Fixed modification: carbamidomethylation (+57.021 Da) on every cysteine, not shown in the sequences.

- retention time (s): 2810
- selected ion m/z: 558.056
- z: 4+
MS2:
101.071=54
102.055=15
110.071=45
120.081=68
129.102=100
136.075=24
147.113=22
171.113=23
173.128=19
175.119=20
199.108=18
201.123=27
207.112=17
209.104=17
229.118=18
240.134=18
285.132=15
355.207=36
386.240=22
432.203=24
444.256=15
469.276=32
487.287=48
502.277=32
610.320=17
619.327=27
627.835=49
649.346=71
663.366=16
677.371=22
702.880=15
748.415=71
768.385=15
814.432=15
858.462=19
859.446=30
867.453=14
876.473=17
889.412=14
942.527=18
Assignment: KGSLTPTEKPTNVQVFFHAK 99%
Elemental formula: C102H161N27O29; Share of listed intensity explained: 79%; Cleavages seen: 11 of 19; Protein's organism: Homo sapiens; Precursor neutral mass: 2228.195 Da; Residues whose order the peaks leave open: K1-L4, P6-E8, P10-N12, H18-A19
Peak identities:
m/z 101.071: imm Q
m/z 102.055: imm E
m/z 110.071: imm H
m/z 120.081: imm F
m/z 129.102: y1-H2O+
m/z 147.113: y1+
m/z 171.113: int TP-CO
m/z 199.108: int TP
m/z 201.123: y2-NH3+
m/z 209.104: int HA
m/z 285.132: int FH
m/z 355.207: y3+
m/z 386.240: b4+
m/z 432.203: int FFH
m/z 469.276: b5-H2O+
m/z 487.287: b5+
m/z 502.277: y4+
m/z 619.327: b12-NH3++
m/z 627.835: b12++
m/z 649.346: y5+
m/z 677.371: b13++
m/z 748.415: y6+
m/z 814.432: b8+
m/z 859.446: y7-NH3+
m/z 876.473: y7+
m/z 942.527: b9+

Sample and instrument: This sample is of Homo sapiens origin. The sample: material: ejaculated spermatozoa. The protease used was trypsin. These are HCD spectra.